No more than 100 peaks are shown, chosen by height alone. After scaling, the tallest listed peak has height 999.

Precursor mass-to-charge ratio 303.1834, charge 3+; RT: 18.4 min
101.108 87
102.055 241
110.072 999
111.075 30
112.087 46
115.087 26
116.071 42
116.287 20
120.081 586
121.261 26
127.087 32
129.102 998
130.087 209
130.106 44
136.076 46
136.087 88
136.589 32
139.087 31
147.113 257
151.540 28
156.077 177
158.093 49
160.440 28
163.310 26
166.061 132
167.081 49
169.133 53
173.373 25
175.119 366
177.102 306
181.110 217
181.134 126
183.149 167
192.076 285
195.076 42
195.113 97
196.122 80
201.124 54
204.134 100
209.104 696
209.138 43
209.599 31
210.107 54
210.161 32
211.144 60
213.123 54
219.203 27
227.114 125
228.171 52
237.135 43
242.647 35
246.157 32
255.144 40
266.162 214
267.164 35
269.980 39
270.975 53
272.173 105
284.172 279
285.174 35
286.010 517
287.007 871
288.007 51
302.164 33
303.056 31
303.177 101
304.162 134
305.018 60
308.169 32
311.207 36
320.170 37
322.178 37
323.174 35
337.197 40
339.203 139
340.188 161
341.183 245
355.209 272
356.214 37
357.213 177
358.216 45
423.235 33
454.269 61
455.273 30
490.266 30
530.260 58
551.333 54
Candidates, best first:
1. KVEPVAHK - confident, 99%
Error: -0.4 ppm | Explained intensity: 39% | Protein match: Band 4.1-like protein 2 (Epb41l2, O70318) | Taxon: Mus musculus | Neutral mass: 906.528 Da
Annotation:
- 101.108: a1
- 102.055: Imm-E
- 110.072: Imm-H
- 111.075: Imm-H 13C
- 129.102: y1-18
- 130.087: y1-17
- 130.106: y1-18 13C
- 147.113: y1
- 210.161: b2-18
- 211.144: b2-17
- 228.171: b2
- 266.162: y2-18
- 267.164: y2-18 13C
- 284.172: y2
- 285.174: y2 13C
- 337.197: y3-18
- 339.203: b3-18
- 340.188: b3-17
- 355.209: y3
- 356.214: y3 13C
- 357.213: b3
- 358.216: b3 13C
- 454.269: b4
- 455.273: b4 13C
- 551.333: y5

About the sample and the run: Sample organism: Mus musculus. Proteins were subjected to digestion with trypsin. What were the spectra measured on? Q Exactive.